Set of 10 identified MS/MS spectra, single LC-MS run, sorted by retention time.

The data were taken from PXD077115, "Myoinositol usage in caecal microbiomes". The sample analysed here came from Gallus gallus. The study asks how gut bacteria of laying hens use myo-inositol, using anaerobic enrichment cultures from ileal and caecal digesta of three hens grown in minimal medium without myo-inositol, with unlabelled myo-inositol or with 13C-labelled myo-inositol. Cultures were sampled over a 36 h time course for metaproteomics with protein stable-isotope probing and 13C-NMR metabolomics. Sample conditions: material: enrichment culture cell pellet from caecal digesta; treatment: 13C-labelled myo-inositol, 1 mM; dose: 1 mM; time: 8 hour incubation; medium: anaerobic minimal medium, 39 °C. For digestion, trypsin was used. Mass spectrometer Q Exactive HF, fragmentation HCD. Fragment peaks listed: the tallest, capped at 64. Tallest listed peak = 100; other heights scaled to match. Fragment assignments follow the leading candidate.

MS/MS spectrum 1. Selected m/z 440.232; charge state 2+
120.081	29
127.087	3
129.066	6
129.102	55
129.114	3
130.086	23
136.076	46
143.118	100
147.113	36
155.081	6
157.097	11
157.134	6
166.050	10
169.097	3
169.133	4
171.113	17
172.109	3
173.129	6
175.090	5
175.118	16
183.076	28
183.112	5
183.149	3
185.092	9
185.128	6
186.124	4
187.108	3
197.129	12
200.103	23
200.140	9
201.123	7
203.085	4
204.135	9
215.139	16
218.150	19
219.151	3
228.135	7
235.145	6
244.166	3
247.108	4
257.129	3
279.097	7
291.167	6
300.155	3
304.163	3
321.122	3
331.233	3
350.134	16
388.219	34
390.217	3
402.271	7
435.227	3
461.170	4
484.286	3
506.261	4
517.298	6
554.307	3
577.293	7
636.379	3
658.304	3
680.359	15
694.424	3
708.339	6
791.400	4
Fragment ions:
ion	m/z
y1 +K	147.113
y2 +A	218.150
y3 +L	331.233
y4 +A	402.271
y5 +D	517.298
y6 +Y	680.359
b2 +AQ	200.103
y1-H2O	129.102
y1-NH3	130.086
y2-H2O	200.140
y2-NH3	201.123
y7-NH3	791.400
b2-NH3	183.076
b4-NH3	461.170
a2	172.109
internal-DAL	300.155
internal-YDA	350.134
Y immonium	136.076
What it could be:
1. AQYDALAK (99%)
Theoretical neutral mass: 878.4498 Da
Observed mass: 878.449 Da
Stretches of unproven order: A1-Q2

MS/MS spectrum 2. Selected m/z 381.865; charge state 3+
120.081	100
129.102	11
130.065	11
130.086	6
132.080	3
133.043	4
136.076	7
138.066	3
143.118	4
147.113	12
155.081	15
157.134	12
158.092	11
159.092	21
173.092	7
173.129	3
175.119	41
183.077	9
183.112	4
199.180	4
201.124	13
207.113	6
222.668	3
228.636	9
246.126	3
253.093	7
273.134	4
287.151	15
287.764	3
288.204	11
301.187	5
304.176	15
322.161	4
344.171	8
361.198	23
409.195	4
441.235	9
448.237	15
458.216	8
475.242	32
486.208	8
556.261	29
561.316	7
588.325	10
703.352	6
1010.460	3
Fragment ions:
ion	m/z
y1 +R	175.119
y2 +W	361.198
y3 +N	475.242
y4 +L	588.325
y5 +D	703.352
b2 +FR	304.176
b3 +H	441.235
b4 +D	556.261
y1-NH3	158.092
y2-NH3	344.171
y3-NH3	458.216
b2-NH3	287.151
internal-HD	253.093
internal-RHD	409.195
F immonium	120.081
W immonium	159.092
What it could be:
1. FRHDLNWR (99%)
Theoretical neutral mass: 1142.5734 Da
Observed mass: 1142.573 Da
Stretches of unproven order: F1-R2

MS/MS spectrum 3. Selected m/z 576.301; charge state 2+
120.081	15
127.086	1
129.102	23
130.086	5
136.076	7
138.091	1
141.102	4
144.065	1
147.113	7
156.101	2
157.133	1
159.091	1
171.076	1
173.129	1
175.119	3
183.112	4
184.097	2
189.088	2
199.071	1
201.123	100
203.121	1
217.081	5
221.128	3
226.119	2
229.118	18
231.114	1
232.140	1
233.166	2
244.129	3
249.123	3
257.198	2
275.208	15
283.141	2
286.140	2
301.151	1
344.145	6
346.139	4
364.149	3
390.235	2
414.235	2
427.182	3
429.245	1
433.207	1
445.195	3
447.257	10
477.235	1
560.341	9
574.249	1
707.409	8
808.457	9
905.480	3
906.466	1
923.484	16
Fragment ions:
ion	m/z
y1 +K	147.113
y2 +K	275.208
y3 +D	390.235
y4 +G	447.257
y5 +L	560.341
y6 +F	707.409
y7 +T	808.457
y8 +D	923.484
b2 +DL	229.118
b3 +D	344.145
b4 +T	445.195
y1-H2O	129.102
y1-NH3	130.086
y2-H2O	257.198
y4-H2O	429.245
y8-H2O	905.480
b4-H2O	427.182
b5-H2O	574.249
a2	201.123
internal-DT-CO	189.088
internal-DT-H2O	199.071
internal-DT	217.081
internal-TF-CO	221.128
internal-TF-H2O	231.114
internal-DK	244.129
internal-TF	249.123
internal-LGD	286.140
internal-GDK	301.151
internal-DTF-H2O	346.139
internal-DTF	364.149
internal-LGDK	414.235
internal-FLGD	433.207
internal-LDTF	477.235
F immonium	120.081
What it could be:
1. DLDTFLGDKK (99%)
Theoretical neutral mass: 1150.5870 Da
Observed mass: 1150.587 Da
Stretches of unproven order: D1-L2

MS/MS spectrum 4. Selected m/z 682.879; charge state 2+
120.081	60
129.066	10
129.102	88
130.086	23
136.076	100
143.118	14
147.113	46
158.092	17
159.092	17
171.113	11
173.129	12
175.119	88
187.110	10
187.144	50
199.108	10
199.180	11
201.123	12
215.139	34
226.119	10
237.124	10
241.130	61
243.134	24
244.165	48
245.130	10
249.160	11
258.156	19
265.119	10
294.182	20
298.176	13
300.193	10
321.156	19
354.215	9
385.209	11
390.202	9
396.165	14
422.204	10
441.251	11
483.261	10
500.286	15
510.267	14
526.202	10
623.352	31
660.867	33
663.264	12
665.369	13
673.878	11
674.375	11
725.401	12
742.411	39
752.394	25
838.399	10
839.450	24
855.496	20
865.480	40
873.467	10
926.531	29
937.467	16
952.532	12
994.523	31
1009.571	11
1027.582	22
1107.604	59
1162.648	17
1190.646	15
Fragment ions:
ion	m/z
y1 +R	175.119
y4 +ATY	510.267
y5 +I	623.352
y6 +E	752.394
y7 +L	865.480
y8 +E	994.523
y9 +L	1107.604
b2 +TR	258.156
b4 +LE	500.286
b6 +LE	742.411
b7 +I	855.496
b8 +A	926.531
b9 +T	1027.582
b10 +Y	1190.646
y1-NH3	158.092
y2-NH3	321.156
y3-NH3	422.204
b2-NH3	241.130
b3-NH3	354.215
b4-NH3	483.261
b9-H2O	1009.571
a10	1162.648
parent-H2O²⁺	673.878
parent-NH3²⁺	674.375
internal-LE-CO	215.139
internal-TY-CO	237.124
internal-LE	243.134
internal-TY	265.119
Y immonium	136.076
What it could be:
1. TRLELEIATYR (99%)
Theoretical neutral mass: 1363.7460 Da
Observed mass: 1363.743 Da
Stretches of unproven order: T1-R2

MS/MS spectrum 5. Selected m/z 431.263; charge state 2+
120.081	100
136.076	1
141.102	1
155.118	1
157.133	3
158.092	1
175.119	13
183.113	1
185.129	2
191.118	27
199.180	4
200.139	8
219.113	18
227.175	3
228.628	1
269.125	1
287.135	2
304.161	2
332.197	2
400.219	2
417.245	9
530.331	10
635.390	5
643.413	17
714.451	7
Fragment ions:
ion	m/z
y1 +R	175.119
y2 +E	304.161
y3 +L	417.245
y4 +L	530.331
y5 +L	643.413
y6 +A	714.451
b2 +FA	219.113
b3 +L	332.197
y1-NH3	158.092
y2-NH3	287.135
y3-NH3	400.219
a2	191.118
internal-AL-CO	157.133
internal-AL	185.129
internal-LL-CO	199.180
internal-LL	227.175
F immonium	120.081
What it could be:
1. FALLLER (99%)
Theoretical neutral mass: 860.5120 Da
Observed mass: 860.511 Da
Stretches of unproven order: none

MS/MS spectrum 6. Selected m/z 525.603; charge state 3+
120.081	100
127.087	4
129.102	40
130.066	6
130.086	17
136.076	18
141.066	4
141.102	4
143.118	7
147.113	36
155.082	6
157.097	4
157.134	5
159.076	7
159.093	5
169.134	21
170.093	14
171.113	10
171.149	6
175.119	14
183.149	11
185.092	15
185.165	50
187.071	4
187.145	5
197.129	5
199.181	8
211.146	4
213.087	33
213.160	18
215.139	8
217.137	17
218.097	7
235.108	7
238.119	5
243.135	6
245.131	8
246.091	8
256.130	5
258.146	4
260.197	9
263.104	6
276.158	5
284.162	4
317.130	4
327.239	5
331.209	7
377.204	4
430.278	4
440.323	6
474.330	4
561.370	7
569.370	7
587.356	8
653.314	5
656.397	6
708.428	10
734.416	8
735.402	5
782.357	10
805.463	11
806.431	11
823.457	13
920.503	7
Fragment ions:
ion	m/z
y1 +K	147.113
y2 +E	276.158
y3 +T	377.204
y5 +EF	653.314
y6 +E	782.357
b2 +VL	213.160
y1-H2O	129.102
y1-NH3	130.086
y2-H2O	258.146
a2	185.165
internal-PGT-H2O	238.119
internal-PGT	256.130
F immonium	120.081
What it could be:
1. VLPDPGTIEEFTEK (90%)
Theoretical neutral mass: 1573.7876 Da
Observed mass: 1573.787 Da
Stretches of unproven order: V1-L2, P3-I8, E10-F11

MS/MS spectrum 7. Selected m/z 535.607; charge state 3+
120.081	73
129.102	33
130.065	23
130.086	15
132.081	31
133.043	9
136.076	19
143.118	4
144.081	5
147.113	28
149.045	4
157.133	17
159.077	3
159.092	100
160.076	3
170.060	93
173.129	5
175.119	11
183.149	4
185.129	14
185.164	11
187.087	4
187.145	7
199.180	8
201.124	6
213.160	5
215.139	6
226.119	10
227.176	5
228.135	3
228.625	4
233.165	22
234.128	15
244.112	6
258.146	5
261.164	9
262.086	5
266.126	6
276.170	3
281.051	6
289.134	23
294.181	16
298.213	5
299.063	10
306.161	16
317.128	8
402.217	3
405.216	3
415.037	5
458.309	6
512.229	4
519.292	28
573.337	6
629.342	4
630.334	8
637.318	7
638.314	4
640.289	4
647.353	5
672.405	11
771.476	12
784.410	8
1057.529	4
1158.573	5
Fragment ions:
ion	m/z
y1 +K	147.113
y2 +F	294.181
y4 +PQ	519.292
y5 +Q	647.353
y6 +H	784.410
y8 +C[Carbamidomethyl]L	1057.529
y9 +T	1158.573
y1-H2O	129.102
y1-NH3	130.086
y2-H2O	276.170
y3-NH3	405.216
a2	306.161
internal-TC[Carbamidomethyl]LH	512.229
F immonium	120.081
C(cam) immonium	133.043
W immonium	159.092
What it could be:
1. WFLTC[Carbamidomethyl]LHQPQFK (99%)
Theoretical neutral mass: 1603.7970 Da
Observed mass: 1603.799 Da
Stretches of unproven order: W1-L3, C5-L6, P9-Q10

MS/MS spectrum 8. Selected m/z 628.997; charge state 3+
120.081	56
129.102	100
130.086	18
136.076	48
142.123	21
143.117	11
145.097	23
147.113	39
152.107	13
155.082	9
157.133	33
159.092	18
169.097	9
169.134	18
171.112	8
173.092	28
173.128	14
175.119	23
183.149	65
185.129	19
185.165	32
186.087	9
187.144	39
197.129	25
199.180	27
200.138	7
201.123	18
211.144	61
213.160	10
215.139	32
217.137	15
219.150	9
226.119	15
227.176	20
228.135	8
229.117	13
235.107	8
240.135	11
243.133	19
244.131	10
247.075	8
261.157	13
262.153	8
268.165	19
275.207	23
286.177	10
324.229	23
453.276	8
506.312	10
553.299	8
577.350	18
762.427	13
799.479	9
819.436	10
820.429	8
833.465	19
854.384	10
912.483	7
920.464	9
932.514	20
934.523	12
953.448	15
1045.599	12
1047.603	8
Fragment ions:
ion	m/z
y1 +R	175.119
y4 +AFL	506.312
y5 +A	577.350
y7 +NA	762.427
y8 +A	833.465
y9 +V	932.514
b8	854.384
b9 +V	953.448
F immonium	120.081
What it could be:
1. GAMLTHENVVANAAAFLR (90%)
Theoretical neutral mass: 1883.9676 Da
Observed mass: 1883.969 Da
Stretches of unproven order: G1-N8, N12-A13, A15-L17

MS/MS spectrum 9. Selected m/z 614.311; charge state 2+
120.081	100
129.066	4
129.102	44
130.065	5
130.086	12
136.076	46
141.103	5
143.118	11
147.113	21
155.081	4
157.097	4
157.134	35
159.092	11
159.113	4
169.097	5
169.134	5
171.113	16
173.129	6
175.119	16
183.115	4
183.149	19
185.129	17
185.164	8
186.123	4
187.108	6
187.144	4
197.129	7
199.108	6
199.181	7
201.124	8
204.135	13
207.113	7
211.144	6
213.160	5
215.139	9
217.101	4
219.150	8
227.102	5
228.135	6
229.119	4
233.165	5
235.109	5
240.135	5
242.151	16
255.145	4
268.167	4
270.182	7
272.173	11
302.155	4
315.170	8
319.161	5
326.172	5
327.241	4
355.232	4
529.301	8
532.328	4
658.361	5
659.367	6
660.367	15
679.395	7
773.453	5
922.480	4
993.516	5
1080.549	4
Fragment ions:
ion	m/z
y1 +R	175.119
y2 +P	272.173
y4 +FI	532.328
y5 +F	679.395
y7 +NE	922.480
y8 +A	993.516
y9 +S	1080.549
b2 +FS	235.109
y2-NH3	255.145
b2-H2O	217.101
a2	207.113
F immonium	120.081
What it could be:
1. FSANEFFIPR (99%)
Theoretical neutral mass: 1226.6084 Da
Observed mass: 1226.607 Da
Stretches of unproven order: N4-E5, F7-I8

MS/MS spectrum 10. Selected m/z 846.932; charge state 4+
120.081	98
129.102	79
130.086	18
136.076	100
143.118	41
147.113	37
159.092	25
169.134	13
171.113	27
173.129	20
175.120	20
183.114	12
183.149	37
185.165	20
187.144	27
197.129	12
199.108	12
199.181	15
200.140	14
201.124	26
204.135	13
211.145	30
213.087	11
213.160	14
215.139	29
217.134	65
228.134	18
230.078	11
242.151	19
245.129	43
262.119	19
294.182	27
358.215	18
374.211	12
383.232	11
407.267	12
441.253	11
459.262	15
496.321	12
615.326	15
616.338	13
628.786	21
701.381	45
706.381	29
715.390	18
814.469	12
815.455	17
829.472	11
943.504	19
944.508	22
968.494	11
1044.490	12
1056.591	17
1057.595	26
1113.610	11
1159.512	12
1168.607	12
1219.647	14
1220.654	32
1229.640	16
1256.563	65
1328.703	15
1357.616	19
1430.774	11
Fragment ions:
ion	m/z
y1 +K	147.113
y2 +F	294.182
y3 +I	407.267
y3²⁺	204.135
y5 +MY	701.381
y8 +DNN	1044.490
y9 +D	1159.512
y10 +P	1256.563
y10²⁺	628.786
y11 +T	1357.616
b2 +LP	211.145
b4 +TA	383.232
b5 +L	496.321
b11	1229.640
b11²⁺	615.326
b12 +V	1328.703
b13²⁺ +T	715.390
b20²⁺	1113.610
y1-H2O	129.102
y1-NH3	130.086
b13-H2O²⁺	706.381
b22-H2O²⁺	1219.647
a2	183.149
internal-PT-CO	171.113
internal-VT-CO	173.129
internal-VT-H2O	183.114
internal-TL-CO	187.144
internal-TL-H2O	197.129
internal-PT	199.108
internal-VT	201.124
internal-PD	213.087
internal-TL	215.139
internal-PF-CO	217.134
internal-DN	230.078
internal-LQ	242.151
internal-PF	245.129
internal-PFL	358.215
internal-PFLT	459.262
F immonium	120.081
Y immonium	136.076
What it could be:
1. LPTALKPESYEVTLQPFLTPDDNNMYIFK (99%)
Theoretical neutral mass: 3383.6999 Da
Observed mass: 3383.699 Da
Stretches of unproven order: L1-P2, T3-A4, K6-E11, L14-L18, D22-N24, M25-Y26